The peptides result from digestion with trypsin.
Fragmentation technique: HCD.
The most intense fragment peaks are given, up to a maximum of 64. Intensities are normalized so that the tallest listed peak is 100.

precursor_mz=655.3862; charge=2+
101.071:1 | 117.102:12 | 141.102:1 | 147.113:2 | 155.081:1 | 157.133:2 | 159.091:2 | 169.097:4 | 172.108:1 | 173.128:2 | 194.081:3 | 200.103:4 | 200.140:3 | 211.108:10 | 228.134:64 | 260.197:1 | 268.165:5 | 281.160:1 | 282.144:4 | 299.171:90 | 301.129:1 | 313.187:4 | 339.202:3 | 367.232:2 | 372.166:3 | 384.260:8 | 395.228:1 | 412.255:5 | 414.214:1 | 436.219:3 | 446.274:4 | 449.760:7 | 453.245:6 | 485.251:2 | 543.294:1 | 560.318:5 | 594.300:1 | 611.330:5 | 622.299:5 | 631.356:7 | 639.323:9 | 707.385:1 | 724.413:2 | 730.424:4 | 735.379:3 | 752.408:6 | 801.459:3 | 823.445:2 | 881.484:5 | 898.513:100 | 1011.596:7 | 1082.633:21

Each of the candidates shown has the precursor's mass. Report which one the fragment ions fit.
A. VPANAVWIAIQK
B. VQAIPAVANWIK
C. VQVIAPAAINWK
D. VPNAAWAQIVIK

Answer: B
Tally of matched b and y ions: 3 for A, 14 for B, 5 for C and 4 for D.

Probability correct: 99%
Marked peaks: 147.113: y1 | 260.197: y2 | 446.274: y3 | 560.318: y4 | 631.356: y5 | 730.424: y6 | 801.459: y7 | 898.513: y8 | 449.760: y8++ | 1011.596: y9 | 1082.633: y10 | 228.134: b2 | 299.171: b3 | 412.255: b4 | 543.294: y4-NH3 | 881.484: y8-NH3 | 211.108: b2-NH3 | 281.160: b3-H2O | 282.144: b3-NH3 | 395.228: b4-NH3 | 200.140: a2 | 384.260: a4 | 141.102: internal PA-CO | 169.097: internal PA | 172.108: internal QA-CO | 200.103: internal QA | 268.165: internal PAV | 301.129: internal NW | 313.187: internal QAI | 339.202: internal PAVA | 372.166: internal ANW | 414.214: internal NWI | 453.245: internal PAVAN | 485.251: internal ANWI | 639.323: internal PAVANW | 101.071: imm(Q) | 159.091: imm(W)